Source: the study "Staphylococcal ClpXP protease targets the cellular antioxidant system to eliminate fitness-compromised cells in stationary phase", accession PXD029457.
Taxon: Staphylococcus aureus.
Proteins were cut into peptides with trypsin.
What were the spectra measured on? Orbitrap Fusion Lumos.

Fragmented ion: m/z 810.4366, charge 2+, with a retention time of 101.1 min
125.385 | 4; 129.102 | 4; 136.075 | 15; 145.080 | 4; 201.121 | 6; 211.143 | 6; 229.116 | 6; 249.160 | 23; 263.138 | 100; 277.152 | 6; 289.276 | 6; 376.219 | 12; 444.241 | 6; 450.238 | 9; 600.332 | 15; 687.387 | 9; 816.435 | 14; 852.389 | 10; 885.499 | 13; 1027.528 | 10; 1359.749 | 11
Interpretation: KDLSGVSQTQISLPF (confidence 90%)
Modified residues: none; Theoretical neutral mass: 1618.8566 Da; Precursor mass error: +1.2 ppm; Backbone bonds with an ion: 4 of 14; Observed mass: 1618.859 Da; Stretches of unproven order: K1-S4, G5-V6, S7-S12, P14-F15
Peak labels: internal LS 201.121, internal LP 211.143, y2 263.138, y3 376.219, b4 444.241, b6 600.332